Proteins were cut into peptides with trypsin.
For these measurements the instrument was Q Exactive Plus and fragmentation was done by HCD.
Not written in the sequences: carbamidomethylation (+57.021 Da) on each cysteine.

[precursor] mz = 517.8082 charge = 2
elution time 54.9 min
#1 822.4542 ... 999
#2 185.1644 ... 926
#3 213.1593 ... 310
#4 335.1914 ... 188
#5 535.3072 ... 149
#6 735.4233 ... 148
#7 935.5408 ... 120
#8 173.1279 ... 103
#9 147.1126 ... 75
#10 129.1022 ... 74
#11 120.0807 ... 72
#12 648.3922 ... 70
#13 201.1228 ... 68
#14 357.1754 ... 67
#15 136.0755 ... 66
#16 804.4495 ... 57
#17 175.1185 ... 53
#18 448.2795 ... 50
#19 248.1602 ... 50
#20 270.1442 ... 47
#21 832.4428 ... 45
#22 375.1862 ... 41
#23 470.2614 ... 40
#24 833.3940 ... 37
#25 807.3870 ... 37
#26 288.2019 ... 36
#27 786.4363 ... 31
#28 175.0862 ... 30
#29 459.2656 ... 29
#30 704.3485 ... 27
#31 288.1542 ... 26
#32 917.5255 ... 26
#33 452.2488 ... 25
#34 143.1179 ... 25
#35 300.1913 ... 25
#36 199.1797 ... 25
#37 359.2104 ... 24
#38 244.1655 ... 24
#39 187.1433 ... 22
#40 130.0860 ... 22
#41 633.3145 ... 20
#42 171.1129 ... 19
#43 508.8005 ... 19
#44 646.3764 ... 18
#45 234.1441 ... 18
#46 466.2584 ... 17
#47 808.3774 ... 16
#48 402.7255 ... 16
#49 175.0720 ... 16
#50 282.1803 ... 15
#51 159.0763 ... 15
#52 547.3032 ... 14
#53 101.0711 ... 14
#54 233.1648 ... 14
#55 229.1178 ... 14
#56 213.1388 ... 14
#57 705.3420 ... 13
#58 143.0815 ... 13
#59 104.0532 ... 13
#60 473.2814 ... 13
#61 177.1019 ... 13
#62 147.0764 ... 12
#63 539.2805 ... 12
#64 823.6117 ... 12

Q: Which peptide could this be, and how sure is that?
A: VLSSLSISTK
Certainty: 99%

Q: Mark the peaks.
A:
y1	147.1126
y2	248.1602
y3	335.1914
y4	448.2795
y5	535.3072
y6	648.3922
y7	735.4233
y8	822.4542
y9	935.5408
b2	213.1593
b3	300.1913
y1-H2O	129.1022
y1-NH3	130.0860
y7-H2O 2+	359.2104
y8-H2O	804.4495
y8-H2O 2+	402.7255
y9-H2O	917.5255
y9-H2O 2+	459.2656
b3-H2O	282.1803
a2	185.1644
precursor-H2O 2+	508.8005
int. SS-CO	147.0764
int. LS-CO	173.1279
int. SS	175.0720
int. LS	201.1228
int. LSS-H2O	270.1442
int. LSS	288.1542
int. SSLS	375.1862

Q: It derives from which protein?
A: tripeptidyl-peptidase II (AXG93_2415s1050, A0A176VXA7), residues 1094 to 1103.

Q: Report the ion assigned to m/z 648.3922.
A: Ion: y6. m/z: 648.3922. Corresponds to the last 6 residues (LSISTK), charge 1+.